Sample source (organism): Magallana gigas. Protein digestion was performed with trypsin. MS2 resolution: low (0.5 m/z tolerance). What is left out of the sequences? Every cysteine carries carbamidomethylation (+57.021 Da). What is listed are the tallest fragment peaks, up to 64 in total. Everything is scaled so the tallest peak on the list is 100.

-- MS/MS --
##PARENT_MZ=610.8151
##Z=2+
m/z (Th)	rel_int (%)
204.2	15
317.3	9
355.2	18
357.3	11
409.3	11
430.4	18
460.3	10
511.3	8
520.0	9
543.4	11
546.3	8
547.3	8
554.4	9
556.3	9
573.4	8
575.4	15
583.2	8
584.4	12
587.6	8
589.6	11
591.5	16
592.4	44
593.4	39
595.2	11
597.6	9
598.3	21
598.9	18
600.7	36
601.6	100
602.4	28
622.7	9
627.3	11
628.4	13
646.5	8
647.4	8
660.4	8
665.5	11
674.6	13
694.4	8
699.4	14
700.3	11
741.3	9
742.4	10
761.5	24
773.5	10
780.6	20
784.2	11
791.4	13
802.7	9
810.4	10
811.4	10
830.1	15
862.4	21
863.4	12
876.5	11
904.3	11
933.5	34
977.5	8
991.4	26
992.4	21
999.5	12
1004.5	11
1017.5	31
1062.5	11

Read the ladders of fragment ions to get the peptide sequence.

Precursor (2+) at m/z 610.8151: neutral mass 1219.616 Da.

y ladder (C-terminus first), start = water + proton (19.018):
y2 204.2: +185.2 = a gap that fits A + N, or G + K/Q (order open)
y3 317.3: +113.1 = L/I
y4 430.4: +113.1 = L/I
y5 543.4: +113.0 = L/I
y6 674.6: +131.2 = M
y7 761.5: +86.9 = S
y8 876.5: +115.0 = D
y9 933.5: +57.0 = G
y10 1062.5: +129.0 = E
What remains between the final y ion and the whole peptide (MH+)? 158.1 = a gap that fits A + S, or G + T (order open)

b-ion series, N-terminus onward, starting at 1.007 (a proton):
b? 460.3: +459.3 = a gap that this step does not resolve
b? 791.4: +331.1 = a gap that this step does not resolve
b? 904.3: +112.9 = L/I
b? 1017.5: +113.2 = L/I
From the end of the b ladder to the whole peptide (MH+, less water): 185.1 = a gap that fits A + N, or G + K/Q (order open)

The steps fix <gap 158.1>EGDSMLLL<gap 185.2>, where a mass stands for residues that they leave open. L stands for leucine or isoleucine, which have the same mass.

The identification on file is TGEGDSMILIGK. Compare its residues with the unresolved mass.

- TG: calculated 158.069, observed 158.1
- GK: calculated 185.116, observed 185.2
Calculated mass 1219.612 Da; observed 1219.616 Da.

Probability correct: 0.99
Ion assignments:
* 601.6 = parent-H2O^2
* 933.5 = y9
* 1017.5 = b10
* 761.5 = y7
* 430.4 = y4
* 204.2 = y2
* 674.6 = y6
* 791.4 = b8
* 999.5 = b10-H2O
* 1062.5 = y10
* 876.5 = y8
* 904.3 = b9
* 543.4 = y5
* 460.3 = b5
* 317.3 = y3
* 660.4 = b7-H2O